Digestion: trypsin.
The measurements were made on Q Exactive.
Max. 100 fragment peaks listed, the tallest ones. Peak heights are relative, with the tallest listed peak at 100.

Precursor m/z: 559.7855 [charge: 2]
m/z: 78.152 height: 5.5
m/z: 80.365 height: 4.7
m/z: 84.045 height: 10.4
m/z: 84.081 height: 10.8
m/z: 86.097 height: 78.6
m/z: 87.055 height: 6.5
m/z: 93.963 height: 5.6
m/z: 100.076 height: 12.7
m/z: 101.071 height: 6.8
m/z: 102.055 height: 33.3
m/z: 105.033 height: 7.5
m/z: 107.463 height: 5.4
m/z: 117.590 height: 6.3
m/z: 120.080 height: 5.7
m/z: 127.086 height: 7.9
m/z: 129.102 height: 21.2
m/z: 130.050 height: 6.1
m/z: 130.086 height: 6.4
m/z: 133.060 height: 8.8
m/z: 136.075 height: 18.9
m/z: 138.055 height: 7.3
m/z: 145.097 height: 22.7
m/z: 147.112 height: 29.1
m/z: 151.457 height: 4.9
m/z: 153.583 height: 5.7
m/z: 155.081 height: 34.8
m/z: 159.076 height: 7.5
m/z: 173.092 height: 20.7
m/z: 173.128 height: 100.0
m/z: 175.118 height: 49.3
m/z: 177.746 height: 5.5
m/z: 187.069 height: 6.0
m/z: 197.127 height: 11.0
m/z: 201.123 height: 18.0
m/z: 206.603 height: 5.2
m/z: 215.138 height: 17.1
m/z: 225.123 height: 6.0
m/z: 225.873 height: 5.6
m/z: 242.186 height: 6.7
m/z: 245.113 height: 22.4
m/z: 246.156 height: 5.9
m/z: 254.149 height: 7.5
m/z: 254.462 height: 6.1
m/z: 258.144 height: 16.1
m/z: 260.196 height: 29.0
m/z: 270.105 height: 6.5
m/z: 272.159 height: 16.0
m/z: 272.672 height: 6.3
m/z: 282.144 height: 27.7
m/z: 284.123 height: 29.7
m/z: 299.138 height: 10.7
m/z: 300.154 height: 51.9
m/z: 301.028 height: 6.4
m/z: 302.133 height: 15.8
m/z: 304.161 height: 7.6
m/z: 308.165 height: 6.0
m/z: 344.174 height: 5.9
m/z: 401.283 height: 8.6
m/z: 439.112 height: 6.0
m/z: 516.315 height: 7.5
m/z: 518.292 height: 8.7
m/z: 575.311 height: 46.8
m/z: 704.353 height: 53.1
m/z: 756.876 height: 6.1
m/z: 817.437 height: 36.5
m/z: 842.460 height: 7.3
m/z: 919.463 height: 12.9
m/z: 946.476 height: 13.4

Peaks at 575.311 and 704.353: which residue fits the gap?
The residue mass of glutamate (E) is 129.043, which matches the gap of 129.042.

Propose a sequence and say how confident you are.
{"ATEIEGTLER": "very strong"}

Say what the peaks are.
- 84.045: immonium E-H2O
- 86.097: immonium L/I
- 102.055: immonium E
- 145.097: a2
- 155.081: b2-H2O
- 173.092: b2
- 175.118: y1
- 254.149: int GTL-H2O
- 272.159: int GTL
- 282.144: int IEG-H2O
- 284.123: b3-H2O
- 300.154: int IEG
- 302.133: b3
- 304.161: y2
- 518.292: y4
- 575.311: y5
- 704.353: y6
- 817.437: y7
- 946.476: y8

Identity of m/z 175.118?
m/z 175.118 is due to y1, that is, the last residue (R), charge 1+.

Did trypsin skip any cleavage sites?
Missed sites: 0.

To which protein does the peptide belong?
Tetratricopeptide repeat protein (NITMOv2_0020, A0A0K2G6J2), residues 212 to 221.

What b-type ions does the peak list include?
b2 and b3.